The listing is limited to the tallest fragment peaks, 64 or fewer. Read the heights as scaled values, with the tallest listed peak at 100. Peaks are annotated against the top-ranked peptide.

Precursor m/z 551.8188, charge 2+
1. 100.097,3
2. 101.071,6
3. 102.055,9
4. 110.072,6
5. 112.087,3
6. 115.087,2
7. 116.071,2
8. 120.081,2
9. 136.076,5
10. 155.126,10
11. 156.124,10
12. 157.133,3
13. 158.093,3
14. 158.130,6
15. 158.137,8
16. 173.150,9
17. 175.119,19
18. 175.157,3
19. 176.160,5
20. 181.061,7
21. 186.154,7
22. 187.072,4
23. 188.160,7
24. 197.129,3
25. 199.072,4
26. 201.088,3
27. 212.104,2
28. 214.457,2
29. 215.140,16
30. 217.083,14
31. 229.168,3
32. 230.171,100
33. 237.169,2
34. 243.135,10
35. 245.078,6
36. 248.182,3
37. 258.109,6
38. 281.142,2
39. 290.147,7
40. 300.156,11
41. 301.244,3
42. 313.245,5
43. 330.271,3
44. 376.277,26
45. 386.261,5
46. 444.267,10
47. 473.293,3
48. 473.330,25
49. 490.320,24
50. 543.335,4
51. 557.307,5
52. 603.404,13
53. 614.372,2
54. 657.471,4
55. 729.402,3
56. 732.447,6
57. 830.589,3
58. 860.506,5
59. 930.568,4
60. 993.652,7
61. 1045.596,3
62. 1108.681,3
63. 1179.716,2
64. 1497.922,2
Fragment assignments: 102.06 is Imm-E, 215.14 is a2, 230.17 is whole tag, 243.14 is b2, 258.11 is int. EGA, 300.16 is b3, 376.28 is y1, 473.29 is y2-NH3, 490.32 is y2, 603.40 is y3, 732.45 is y4, 860.51 is y6
Peptide: LEGAEINK[TMT6plex]
Probability correct: 0.99
Modifications: a TMT 6/10/11-plex tag on K8; Formula: C45[13C]4H84N11[15N]O16; Theoretical neutral mass: 1101.6233 Da; Explained intensity: 45%; Cleavages seen: 6 of 7; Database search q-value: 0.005; Observed mass: 1101.623 Da

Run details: Sample organism: Homo sapiens. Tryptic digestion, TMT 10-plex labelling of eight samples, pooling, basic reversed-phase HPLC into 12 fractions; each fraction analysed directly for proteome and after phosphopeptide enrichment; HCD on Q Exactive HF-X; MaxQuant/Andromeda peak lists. Sample conditions: strain: iPSC line with NKX2-1 GFP and SFTPC tdTomato reporters; material: iPSC-derived alveolar epithelial type 2 cells; genotype: doxycycline-inducible KRAS G12D in AAVS1; extract: whole proteome; tmt mix: doxycycline vs vehicle. Proteins were subjected to digestion with trypsin. Acquired on Q Exactive HF-X. Fragment m/z values are singly charged equivalents where a charge could be assigned, and as recorded otherwise.